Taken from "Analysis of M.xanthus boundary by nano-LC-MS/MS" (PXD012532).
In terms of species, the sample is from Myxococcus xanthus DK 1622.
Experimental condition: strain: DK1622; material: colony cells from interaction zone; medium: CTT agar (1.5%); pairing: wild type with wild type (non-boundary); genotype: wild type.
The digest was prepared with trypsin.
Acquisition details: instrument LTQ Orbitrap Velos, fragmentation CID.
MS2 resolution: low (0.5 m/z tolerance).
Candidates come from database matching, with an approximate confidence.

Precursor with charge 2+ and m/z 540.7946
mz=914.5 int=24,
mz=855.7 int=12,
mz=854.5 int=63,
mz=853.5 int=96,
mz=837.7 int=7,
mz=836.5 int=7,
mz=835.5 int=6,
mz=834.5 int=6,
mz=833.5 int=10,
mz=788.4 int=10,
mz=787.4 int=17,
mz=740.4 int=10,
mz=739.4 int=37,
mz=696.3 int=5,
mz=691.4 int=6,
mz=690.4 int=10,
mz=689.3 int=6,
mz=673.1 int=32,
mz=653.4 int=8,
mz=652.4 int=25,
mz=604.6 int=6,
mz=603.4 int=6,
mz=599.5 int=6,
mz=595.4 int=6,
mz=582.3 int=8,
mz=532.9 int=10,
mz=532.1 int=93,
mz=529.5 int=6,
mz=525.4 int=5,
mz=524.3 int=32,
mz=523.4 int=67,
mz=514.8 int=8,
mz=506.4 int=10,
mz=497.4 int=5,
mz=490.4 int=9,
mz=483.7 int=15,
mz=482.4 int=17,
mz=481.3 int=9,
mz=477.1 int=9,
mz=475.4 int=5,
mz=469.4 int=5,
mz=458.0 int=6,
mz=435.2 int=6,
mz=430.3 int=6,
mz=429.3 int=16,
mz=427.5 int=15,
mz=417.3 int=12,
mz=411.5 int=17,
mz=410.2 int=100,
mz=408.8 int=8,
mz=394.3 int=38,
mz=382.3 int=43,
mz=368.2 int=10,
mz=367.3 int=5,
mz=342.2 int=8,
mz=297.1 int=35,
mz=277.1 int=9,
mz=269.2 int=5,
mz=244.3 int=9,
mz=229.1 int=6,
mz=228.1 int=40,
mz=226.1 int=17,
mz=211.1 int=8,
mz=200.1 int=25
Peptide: NLNSGLNLVH [99%]
Modifications: none
Calculated monoisotopic mass: 1079.5724 Da
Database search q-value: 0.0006
Neutral mass: 1079.575 Da
Termini: one end was not made by the enzyme
Residues the ladder does not order: N1-L2, L8-H10
Interpreted peaks: a2 (200.1) | b2-NH3 (211.1) | b2 (228.1) | b3 (342.2) | y3 (368.2) | y8 2+ (427.5) | b4 (429.3) | b4 isotope (430.3) | b5-NH3 (469.4) | y4 (482.4) | prec-H2O 2+ (532.1) | b6-NH3 (582.3) | y5 (595.4) | b6 (599.5) | y6 (652.4) | y6 isotope (653.4) | b7-NH3 (696.3) | y7 (739.4) | y7 isotope (740.4) | y8-NH3 (836.5) | y8 (853.5) | y8 isotope (854.5)